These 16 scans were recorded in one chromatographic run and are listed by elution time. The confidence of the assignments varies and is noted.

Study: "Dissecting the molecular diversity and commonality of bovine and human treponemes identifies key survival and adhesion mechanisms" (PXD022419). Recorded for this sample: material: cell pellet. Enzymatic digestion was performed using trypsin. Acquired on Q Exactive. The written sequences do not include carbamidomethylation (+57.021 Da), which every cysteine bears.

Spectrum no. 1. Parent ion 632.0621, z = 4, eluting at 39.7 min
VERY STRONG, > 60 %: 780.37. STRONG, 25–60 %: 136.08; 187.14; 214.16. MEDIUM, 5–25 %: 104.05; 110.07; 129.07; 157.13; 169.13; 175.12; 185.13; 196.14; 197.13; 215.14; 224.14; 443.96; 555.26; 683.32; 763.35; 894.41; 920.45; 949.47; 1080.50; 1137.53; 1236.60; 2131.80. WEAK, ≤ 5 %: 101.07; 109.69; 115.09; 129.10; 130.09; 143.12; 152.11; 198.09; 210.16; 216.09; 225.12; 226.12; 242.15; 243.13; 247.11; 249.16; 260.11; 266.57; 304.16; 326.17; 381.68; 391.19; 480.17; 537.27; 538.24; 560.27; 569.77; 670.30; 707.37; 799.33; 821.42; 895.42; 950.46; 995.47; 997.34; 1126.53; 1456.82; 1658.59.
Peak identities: y1 +R at 175.12, y2 +E at 304.16, y4 +NH at 555.26, y5 +Q at 683.32, y6 +P at 780.37, y7 +N at 894.41, y8 +T at 995.47, b2 +QI at 242.15, y4-NH3 at 538.24, y6-NH3 at 763.35, y6-H2O++ at 381.68, b2-H2O at 224.14, b2-NH3 at 225.12, b3-NH3 at 326.17, b11-H2O at 1137.53, b11-NH3++ at 569.77, b12-H2O at 1236.60, a1 at 101.07, a2 at 214.16, int IT-CO at 187.14, int IT-H2O at 197.13, int IT at 215.14, int PQ at 226.12, int LE at 243.13, immonium M at 104.05, immonium H at 110.07, immonium Y at 136.08
Best hit: QITLEGM(+15.99)GHTAVLYTNPQNHER (0.90)
Modifications: oxidation on M7
Backbone bonds with an ion: 8 of 21
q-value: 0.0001
Protein match: Aldehyde-alcohol dehydrogenase (adhE, A0A0B7H3C5)
Residues: 359-380
Order not shown by the fragments: Q1-I2, T3-Y14, N19-H20

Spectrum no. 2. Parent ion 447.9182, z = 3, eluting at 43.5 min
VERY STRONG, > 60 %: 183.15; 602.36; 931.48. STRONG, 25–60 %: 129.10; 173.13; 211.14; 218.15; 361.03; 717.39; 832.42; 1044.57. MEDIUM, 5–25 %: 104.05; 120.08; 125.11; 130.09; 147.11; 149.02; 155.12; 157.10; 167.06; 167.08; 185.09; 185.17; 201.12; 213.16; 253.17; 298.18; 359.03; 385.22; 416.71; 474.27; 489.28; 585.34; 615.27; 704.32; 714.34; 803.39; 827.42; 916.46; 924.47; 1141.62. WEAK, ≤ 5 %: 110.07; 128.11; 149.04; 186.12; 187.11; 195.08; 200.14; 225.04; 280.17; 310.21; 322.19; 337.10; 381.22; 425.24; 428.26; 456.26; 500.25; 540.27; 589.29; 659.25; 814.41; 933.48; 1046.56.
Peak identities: y1 +K at 147.11, y2 +A at 218.15, y4 +RD at 489.28, y5 +I at 602.36, y6 +D at 717.39, y7 +D at 832.42, y7++ at 416.71, y8 +V at 931.48, y9 +L at 1044.57, y10 +P at 1141.62, b2 +LS at 201.12, b3 +P at 298.18, y1-H2O at 129.10, y1-NH3 at 130.09, y2-H2O at 200.14, y5-NH3 at 585.34, y7-H2O at 814.41, b3-H2O at 280.17, a2 at 173.13, int SP-CO at 157.10, int SP-H2O at 167.08, int PL-CO at 183.15, int SP at 185.09, int LV-CO at 185.17, int PL at 211.14, int LV at 213.16, int PLV at 310.21, int DIR at 385.22, int PLVD at 425.24, int IRDA at 456.26, int DDIR at 500.25, int PLVDD at 540.27
Best hit: LSPLVDDIRDAK (0.99)
Modifications: none
Backbone bonds with an ion: 9 of 11
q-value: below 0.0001
Protein match: glycerophosphodiester phosphodiesterase (glpQ, A0AAE6IW36)
Residues: 292-303
Order not shown by the fragments: L1-S2, R9-D10

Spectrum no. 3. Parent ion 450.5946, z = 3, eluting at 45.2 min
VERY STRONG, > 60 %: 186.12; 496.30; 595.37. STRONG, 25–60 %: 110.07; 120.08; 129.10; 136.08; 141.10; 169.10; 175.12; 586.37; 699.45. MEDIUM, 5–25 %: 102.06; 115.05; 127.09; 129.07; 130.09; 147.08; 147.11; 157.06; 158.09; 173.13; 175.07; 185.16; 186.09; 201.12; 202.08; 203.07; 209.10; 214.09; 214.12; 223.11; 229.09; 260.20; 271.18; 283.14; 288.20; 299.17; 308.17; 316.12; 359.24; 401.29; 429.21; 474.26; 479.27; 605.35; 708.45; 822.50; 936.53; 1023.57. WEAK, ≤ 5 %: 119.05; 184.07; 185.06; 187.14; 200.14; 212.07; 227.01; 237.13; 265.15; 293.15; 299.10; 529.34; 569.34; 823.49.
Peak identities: y1 +R at 175.12, y2 +L at 288.20, y3 +A at 359.24, y4 +H at 496.30, y5 +V at 595.37, y6 +I at 708.45, y7 +N at 822.50, y8 +N at 936.53, y9 +S at 1023.57, b2 +NV at 214.12, y1-NH3 at 158.09, y2-NH3 at 271.18, y4-NH3 at 479.27, a2 at 186.12, int VHA at 308.17, int SNN at 316.12, int ISNN at 429.21, immonium H at 110.07
Best hit: NVISNNIVHALR (0.99)
Modifications: none
Backbone bonds with an ion: 10 of 11
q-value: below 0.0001
Protein match: Flagellar assembly protein FliH (fliH, A0A0B7GVY6)
Residues: 207-218
Order not shown by the fragments: N1-V2
Looks chimeric with: SDLGQILR, 2+, precursor 451.26. Ions: b2 at 203.07, y3 at 401.29, y4 at 529.34, y5 at 586.37, y6 at 699.45

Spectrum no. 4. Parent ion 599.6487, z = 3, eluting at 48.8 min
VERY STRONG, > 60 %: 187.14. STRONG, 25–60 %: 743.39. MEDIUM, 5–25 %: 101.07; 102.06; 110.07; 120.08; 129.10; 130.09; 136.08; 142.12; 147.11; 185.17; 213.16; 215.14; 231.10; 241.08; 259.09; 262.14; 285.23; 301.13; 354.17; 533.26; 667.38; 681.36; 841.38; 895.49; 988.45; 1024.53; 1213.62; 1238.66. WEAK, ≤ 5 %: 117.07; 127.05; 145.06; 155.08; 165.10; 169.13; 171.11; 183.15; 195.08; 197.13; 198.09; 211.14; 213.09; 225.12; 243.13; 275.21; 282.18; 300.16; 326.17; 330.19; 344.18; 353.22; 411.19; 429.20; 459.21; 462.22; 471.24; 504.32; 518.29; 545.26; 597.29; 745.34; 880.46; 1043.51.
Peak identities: y1 +K at 147.11, y2 +K at 275.21, y4 +TQ at 504.32, y5 +Y at 667.38, y7 +DI at 895.49, y8 +E at 1024.53, y10 +TL at 1238.66, b2 +GS at 145.06, y1-H2O at 129.10, y1-NH3 at 130.09, b2-H2O at 127.05, b3-H2O at 198.09, a2 at 117.07, immonium Q at 101.07, immonium E at 102.06, immonium Y at 136.08
Best hit: GSATEITLEDIYTQKK (0.90)
Modifications: none
Backbone bonds with an ion: 8 of 15
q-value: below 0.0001
Protein match: EF-hand domain-containing protein (TPHV1_40042, A0A0B7GV59)
Residues: 122-137
Order not shown by the fragments: G1-S2, A3-I6, T7-L8, D10-I11, T13-Q14
Looks chimeric with: TIEELGIYHPIAAEDK, 3+, precursor 600.31. Ions: b2 at 215.14, y2 at 262.14, b3 at 344.18, y4 at 462.22, y5 at 533.26, y7 at 743.39, y8 at 880.46, y9 at 1043.51, y11 at 1213.62

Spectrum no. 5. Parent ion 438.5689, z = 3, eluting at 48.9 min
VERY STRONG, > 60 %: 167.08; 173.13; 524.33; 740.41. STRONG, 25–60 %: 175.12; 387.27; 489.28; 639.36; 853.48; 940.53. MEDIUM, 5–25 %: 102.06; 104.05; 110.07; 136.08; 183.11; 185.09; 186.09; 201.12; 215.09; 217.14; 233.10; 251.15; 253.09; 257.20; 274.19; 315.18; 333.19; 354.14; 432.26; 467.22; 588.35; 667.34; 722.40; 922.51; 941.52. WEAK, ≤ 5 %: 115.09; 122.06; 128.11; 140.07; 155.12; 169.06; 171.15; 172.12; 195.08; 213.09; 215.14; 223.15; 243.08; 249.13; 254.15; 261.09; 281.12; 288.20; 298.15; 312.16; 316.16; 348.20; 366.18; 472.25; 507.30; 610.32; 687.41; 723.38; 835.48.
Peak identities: y1 +R at 175.12, y2 +V at 274.19, y3 +L at 387.27, y4 +H at 524.33, y5 +D at 639.36, y6 +T at 740.41, y7 +L at 853.48, y8 +S at 940.53, b2 +EM at 261.09, y4-NH3 at 507.30, y6-H2O at 722.40, y6-NH3 at 723.38, y7-H2O at 835.48, y8-H2O at 922.51, b2-H2O at 243.08, a1 at 102.06, a2 at 233.10, int LS-CO at 173.13, int LS-H2O at 183.11, int LS at 201.12, int LT at 215.14, int HL-CO at 223.15, int HL at 251.15, int DH at 253.09, int TDH at 354.14, int DHL at 366.18, int LTDH at 467.22, immonium M at 104.05, immonium H at 110.07
Best hit: EMLSLTDHLVR (0.99)
Modifications: none
Backbone bonds with an ion: 9 of 10
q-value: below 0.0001
Order not shown by the fragments: E1-M2
Looks chimeric with: ANIETVVVGVGTR, 3+, precursor 438.92. Ions: b2 at 186.09, y3 at 333.19, y4 at 432.26, y5 at 489.28, y6 at 588.35, y7 at 687.41

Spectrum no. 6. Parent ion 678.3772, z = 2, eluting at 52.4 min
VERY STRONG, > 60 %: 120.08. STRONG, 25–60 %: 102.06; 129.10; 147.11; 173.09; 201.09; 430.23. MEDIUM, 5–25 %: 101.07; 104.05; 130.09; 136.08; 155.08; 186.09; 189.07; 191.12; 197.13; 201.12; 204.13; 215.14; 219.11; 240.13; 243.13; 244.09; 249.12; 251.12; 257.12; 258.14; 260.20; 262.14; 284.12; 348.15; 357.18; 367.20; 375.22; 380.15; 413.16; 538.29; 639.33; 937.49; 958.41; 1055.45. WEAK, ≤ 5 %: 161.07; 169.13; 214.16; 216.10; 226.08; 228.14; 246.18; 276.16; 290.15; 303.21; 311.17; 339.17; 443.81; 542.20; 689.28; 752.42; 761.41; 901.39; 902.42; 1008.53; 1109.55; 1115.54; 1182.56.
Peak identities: y1 +K at 147.11, y2 +D at 262.14, y4 +PA at 430.23, b2 +LE at 243.13, b3 +N at 357.18, y1-H2O at 129.10, y1-NH3 at 130.09, b3-H2O at 339.17, a2 at 215.14, immonium E at 102.06
Best hit: LENEILTLPADK (0.90)
Modifications: none
Backbone bonds with an ion: 5 of 11
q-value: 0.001
Order not shown by the fragments: L1-E2, E4-L8, P9-A10
Looks chimeric with: AEFAANITYDIK, 2+, precursor 678.35. Ions: b2 at 201.09, y2 at 260.20, b3 at 348.15, y3 at 375.22, y4 at 538.29, y5 at 639.33, y6 at 752.42

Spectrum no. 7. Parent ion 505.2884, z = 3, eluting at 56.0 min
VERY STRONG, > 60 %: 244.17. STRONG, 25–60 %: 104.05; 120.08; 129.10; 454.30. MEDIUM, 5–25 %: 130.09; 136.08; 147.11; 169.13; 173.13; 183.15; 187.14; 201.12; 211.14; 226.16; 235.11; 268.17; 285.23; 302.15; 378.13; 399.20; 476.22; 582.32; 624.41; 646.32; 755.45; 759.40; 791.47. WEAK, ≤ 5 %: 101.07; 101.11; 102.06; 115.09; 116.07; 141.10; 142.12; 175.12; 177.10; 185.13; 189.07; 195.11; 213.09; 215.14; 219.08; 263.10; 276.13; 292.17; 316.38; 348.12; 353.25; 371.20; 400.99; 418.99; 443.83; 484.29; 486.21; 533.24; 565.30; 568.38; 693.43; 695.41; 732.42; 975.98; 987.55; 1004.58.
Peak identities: y1 +K at 147.11, y2 +P at 244.17, y4 +PI at 454.30, y6 +GI at 624.41, y7 +M at 755.45, b2 +KM(+15.99) at 276.13, b4 +AE at 476.22, b6 +IG at 646.32, b7 +I at 759.40, y1-H2O at 129.10, y1-NH3 at 130.09, y2-H2O at 226.16, b6-CH4SO at 582.32, b7-CH4SO at 695.41, b7-H2O++ at 371.20, a1 at 101.11, int IP-CO at 183.15, int MG at 189.07, int IP at 211.14, int M(+15.99)A at 219.08, int GIP at 268.17, int GIM at 302.15, int M(+15.99)AE at 348.12, int MGIP at 399.20, immonium E at 102.06, immonium M at 104.05
Best hit: KM(+15.99)AEIGIMGIPIPK (0.99)
Modifications: oxidation on M2
Backbone bonds with an ion: 8 of 13
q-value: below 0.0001
Protein match: Cyclohex-1-ene-1-carbonyl-CoA dehydrogenase (bcd, A0A0B7GY05)
Residues: 44-57
Order not shown by the fragments: K1-M2, A3-E4, I5-G6, G9-I10, P11-I12

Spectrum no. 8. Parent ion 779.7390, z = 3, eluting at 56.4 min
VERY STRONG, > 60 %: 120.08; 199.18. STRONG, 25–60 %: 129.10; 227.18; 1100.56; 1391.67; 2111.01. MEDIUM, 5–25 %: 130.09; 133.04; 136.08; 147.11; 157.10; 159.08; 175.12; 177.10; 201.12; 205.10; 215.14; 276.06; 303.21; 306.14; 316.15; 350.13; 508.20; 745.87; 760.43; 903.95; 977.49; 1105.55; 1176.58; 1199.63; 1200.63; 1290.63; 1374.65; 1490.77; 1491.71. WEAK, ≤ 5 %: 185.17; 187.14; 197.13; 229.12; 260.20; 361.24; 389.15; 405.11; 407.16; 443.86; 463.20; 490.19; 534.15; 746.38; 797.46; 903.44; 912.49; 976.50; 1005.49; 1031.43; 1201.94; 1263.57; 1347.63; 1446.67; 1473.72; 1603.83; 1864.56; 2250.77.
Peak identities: y1 +K at 147.11, y2 +I at 260.20, y3 +T at 361.24, y6 +RQD at 760.43, y8 +SE at 976.50, y9 +E at 1105.55, y10 +A at 1176.58, y11 +N at 1290.63, y12 +T at 1391.67, y13++ +V at 745.87, y14 +I at 1603.83, y16++ +SD at 903.44, y18++ +GF at 1005.49, y19 +T at 2111.01, b2 +II at 227.18, y1-H2O at 129.10, y1-NH3 at 130.09, y12-NH3 at 1374.65, y13-NH3 at 1473.72, a2 at 199.18, int TG at 159.08, int GF-CO at 177.10, int IT-CO at 187.14, int IT-H2O at 197.13, int VT at 201.12, int GF at 205.10, int IT at 215.14, int DI at 229.12, int TGF at 306.14, int SDI at 316.15, int FSD at 350.13, int GFSD at 407.16, immonium F at 120.08
Best hit: IITGFSDIVTNAESERQDTIK (0.99)
Modifications: none
Backbone bonds with an ion: 14 of 20
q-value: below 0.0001
Protein match: AAA family ATPase (FUT82_11425, A0A0B7GT59)
Residues: 185-205
Order not shown by the fragments: G4-F5, S6-D7, S14-E15, R16-D18

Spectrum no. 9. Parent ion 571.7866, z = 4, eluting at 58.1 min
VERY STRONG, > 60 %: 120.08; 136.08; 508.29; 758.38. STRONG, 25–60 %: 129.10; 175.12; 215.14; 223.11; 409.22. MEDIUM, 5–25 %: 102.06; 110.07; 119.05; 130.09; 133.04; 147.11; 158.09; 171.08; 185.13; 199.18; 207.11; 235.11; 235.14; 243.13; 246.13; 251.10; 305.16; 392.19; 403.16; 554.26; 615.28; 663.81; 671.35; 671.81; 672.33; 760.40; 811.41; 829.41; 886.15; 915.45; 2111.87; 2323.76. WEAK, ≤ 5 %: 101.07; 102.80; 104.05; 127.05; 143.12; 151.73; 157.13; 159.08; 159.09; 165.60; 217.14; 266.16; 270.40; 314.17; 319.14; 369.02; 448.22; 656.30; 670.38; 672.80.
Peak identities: y1 +R at 175.12, y3 +SF at 409.22, y4 +V at 508.29, y5 +Y at 671.35, y6 +S at 758.38, y7 +A at 829.41, b2 +LE at 243.13, b3 +C at 403.16, b11++ at 671.81, y1-NH3 at 158.09, y2-NH3 at 305.16, y3-NH3 at 392.19, y7-H2O at 811.41, a2 at 215.14, int LA-CO at 157.13, int LA at 185.13, int SF-CO at 207.11, int SY-CO at 223.11, int SF at 235.11, int SY at 251.10, int HK at 266.16, int FGN at 319.14, immonium Q at 101.07, immonium E at 102.06, immonium H at 110.07, immonium F at 120.08, immonium C(cam) at 133.04, immonium Y at 136.08
Best hit: LECLHKQDFGNLASYVSFR (0.99)
Modifications: only the fixed ones
Backbone bonds with an ion: 9 of 18
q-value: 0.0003
Protein match: Uncharacterized protein (TPHV1_40128, A0A0B7H068)
Residues: 114-132
Order not shown by the fragments: L1-E2, L4-N11, S17-F18

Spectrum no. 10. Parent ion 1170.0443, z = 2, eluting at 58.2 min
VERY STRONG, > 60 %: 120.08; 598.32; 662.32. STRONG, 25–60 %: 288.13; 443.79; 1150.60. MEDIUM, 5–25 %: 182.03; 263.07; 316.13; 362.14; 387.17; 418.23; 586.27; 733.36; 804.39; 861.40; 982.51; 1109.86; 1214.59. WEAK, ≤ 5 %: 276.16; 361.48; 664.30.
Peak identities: y2 +EK at 276.16, y4 +AA at 418.23, y6 +PM(+15.99) at 662.32, y7 +A at 733.36, y8 +A at 804.39, y12 at 1214.59, y6-CH4SO at 598.32, y10-CH4SO at 982.51, y12-CH4SO at 1150.60, b3-H2O at 288.13, int DM(+15.99) at 263.07, int APM(+15.99) at 316.13, int DM(+15.99)V at 362.14, int AAPM(+15.99) at 387.17, immonium F at 120.08
Best hit: ASFIDM(+15.99)VDETPAIEAAPM(+15.99)AAEK (0.90)
Modifications: oxidation on M6 and oxidation on M18
Backbone bonds with an ion: 6 of 21
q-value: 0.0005
Protein match: Cytoplasmic filament protein A (cfpA, Q9RR47)
Residues: 625-646
Order not shown by the fragments: A1-T10, P11-E14, P17-M18, E21-K22

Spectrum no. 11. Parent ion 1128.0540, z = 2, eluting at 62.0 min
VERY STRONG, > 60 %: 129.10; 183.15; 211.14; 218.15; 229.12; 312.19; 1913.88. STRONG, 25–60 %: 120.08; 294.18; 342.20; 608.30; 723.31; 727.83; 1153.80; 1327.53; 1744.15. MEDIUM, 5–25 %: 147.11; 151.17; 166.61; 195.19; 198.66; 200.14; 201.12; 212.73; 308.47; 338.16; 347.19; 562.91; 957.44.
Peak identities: y1 +K at 147.11, y2 +A at 218.15, y3 +E at 347.19, y5 +FN at 608.30, y11 at 1327.53, y16 at 1913.88, y16++ at 957.44, b2 +LD at 229.12, b3 +I at 342.20, y1-H2O at 129.10, y2-H2O at 200.14, a2 at 201.12, int PLT-H2O at 294.18, int PLT at 312.19, immonium F at 120.08
Best hit: LDIPLTFKDCTEVDFNEAK (0.90)
Modifications: only the fixed ones
Backbone bonds with an ion: 7 of 18
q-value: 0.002
Order not shown by the fragments: L1-D2, P4-K8, D9-D14, F15-N16

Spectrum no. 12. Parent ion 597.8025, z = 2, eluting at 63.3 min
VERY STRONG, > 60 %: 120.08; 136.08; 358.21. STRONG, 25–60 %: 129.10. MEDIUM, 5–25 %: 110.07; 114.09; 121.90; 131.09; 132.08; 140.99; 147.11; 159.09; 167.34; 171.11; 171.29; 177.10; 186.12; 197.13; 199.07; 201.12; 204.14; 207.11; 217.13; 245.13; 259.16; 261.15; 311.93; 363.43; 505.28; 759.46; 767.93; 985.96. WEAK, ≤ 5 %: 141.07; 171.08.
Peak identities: y1 +K at 147.11, y2 +G at 204.14, y3 +G at 261.15, y4 +P at 358.21, y5 +F at 505.28, b2 +IG at 171.11, y1-H2O at 129.10, y2-H2O at 186.12, int FP-CO at 217.13, int FP at 245.13, immonium F at 120.08, immonium W at 159.09
Best hit: IGGFWEFPGGK (0.99)
Modifications: none
Backbone bonds with an ion: 6 of 10
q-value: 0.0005
Protein match: 8-oxo-dGTP diphosphatase (FUT82_08470, A0A0B7GYF1)
Residues: 26-36
Order not shown by the fragments: I1-G2, G3-E6

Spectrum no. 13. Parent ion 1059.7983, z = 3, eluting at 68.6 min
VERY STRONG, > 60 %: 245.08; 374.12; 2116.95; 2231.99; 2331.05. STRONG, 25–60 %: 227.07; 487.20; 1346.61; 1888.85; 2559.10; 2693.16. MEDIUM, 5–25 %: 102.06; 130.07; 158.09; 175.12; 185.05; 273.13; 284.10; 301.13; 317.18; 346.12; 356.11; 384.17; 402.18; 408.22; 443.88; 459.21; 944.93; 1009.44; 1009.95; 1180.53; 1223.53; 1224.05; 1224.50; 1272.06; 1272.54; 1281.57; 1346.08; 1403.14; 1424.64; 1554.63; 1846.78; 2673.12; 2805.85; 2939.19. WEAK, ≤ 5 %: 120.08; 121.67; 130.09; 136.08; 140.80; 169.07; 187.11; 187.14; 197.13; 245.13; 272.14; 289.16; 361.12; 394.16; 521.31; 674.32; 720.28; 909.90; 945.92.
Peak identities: y1 +R at 175.12, y3 +GG at 289.16, y7 at 674.32, y17 at 1888.85, y17++ at 944.93, y18++ +E at 1009.44, y19 +V at 2116.95, y20 +D at 2231.99, y21 +V at 2331.05, y22++ +D at 1223.53, y24++ +MN at 1346.08, b2 +(+42.01)-SD at 245.08, b3 +E at 374.12, b4 +I at 487.20, y1-NH3 at 158.09, y3-NH3 at 272.14, y23-NH3++ at 1272.06, y24-H2O at 2673.12, b2-H2O at 227.07, b3-H2O at 356.11, a1 at 102.06, a3 at 346.12, a4 at 459.21, int IM at 245.13, int MND at 361.12
Best hit: (+42.01)-SDEIMNDVDVEANIQENMREEEQGAGGR (0.90)
Modifications: acetylation on the N-terminus
Backbone bonds with an ion: 12 of 27
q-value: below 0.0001
Protein match: Small ribosomal subunit protein bS18 (rpsR, A0A0B7GW71)
Residues: 2-29
Order not shown by the fragments: S1-D2, M5-N6, A12-E21, E22-A25

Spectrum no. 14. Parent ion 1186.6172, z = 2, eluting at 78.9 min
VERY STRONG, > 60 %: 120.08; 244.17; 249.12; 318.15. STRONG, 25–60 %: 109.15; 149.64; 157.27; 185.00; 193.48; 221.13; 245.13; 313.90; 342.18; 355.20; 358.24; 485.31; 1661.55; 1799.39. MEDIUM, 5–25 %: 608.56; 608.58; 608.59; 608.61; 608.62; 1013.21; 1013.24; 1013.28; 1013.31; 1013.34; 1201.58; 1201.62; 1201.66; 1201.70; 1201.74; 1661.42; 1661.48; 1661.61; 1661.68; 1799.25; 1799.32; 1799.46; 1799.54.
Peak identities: y2 +PK at 244.17, y4 +IQ at 485.31, y12 at 1201.66, b2 +TF at 249.12, y3-NH3 at 355.20, b3-H2O at 318.15, a2 at 221.13, int PF at 245.13, immonium F at 120.08
Best hit: TFSTYVEPFVGGGAVIFDIQPK (0.60)

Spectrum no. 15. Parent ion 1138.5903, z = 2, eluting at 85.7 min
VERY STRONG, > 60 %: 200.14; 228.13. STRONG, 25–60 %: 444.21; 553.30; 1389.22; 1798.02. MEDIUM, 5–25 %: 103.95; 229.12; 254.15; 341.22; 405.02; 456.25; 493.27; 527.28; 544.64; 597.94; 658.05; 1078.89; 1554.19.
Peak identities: y5 at 553.30, b2 +NL at 228.13, b3 +L at 341.22, b4 +D at 456.25, a2 at 200.14, int LD at 229.12
Best hit: NLLDIAIVEAANEELDTASFK (0.60)

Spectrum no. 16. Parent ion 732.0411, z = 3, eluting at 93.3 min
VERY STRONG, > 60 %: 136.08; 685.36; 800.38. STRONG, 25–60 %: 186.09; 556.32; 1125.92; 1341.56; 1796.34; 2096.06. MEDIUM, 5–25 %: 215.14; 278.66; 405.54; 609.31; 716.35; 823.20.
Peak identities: y5 at 556.32, y5++ at 278.66, y6 +E at 685.36, y7 +D at 800.38, b2 +AN at 186.09, b5 +YFL at 609.31, int TL at 215.14, immonium Y at 136.08
Best hit: ANYFLESILETLDEPLNGR (0.90)
Modifications: none
Backbone bonds with an ion: 5 of 18
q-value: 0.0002
Order not shown by the fragments: A1-N2, Y3-L5, E6-L12, P15-R19